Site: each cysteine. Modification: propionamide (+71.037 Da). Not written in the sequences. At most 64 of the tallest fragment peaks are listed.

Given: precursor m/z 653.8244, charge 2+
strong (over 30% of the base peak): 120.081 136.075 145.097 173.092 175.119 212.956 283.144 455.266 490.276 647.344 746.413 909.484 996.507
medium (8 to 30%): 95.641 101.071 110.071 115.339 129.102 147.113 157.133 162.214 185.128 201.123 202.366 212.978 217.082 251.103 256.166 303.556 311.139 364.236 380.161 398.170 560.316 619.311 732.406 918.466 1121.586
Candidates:
- FYSYVSTVGQR (prob. 0.99)
Modifications: none
Calculated monoisotopic mass: 1305.6354 Da
Precursor mass error: -0.8 ppm
Intensity explained: 56%
Bonds covered: 6 of 10
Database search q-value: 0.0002
Source protein: Solute carrier family 43 member 1 (SLC43A1, A0A3Q1MUY6)
Location: 250-260
Species: Bos taurus
Order not shown by the fragments: F1-Y2, T7-Q10
Assignments:
175.119 → y1
560.316 → y5
647.344 → y6
746.413 → y7
909.484 → y8
996.507 → y9
311.139 → b2
398.170 → b3
380.161 → b3-H2O
283.144 → a2
201.123 → internal TV
251.103 → internal YS
101.071 → immonium Q
120.081 → immonium F
136.075 → immonium Y

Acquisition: Species of origin: Bos taurus. Sample conditions: strain: German Holstein; material: kidney cortex and medulla; medium: total mixed ration, 15% crude protein. The digesting enzyme was trypsin. Instrument for these spectra: Q Exactive HF.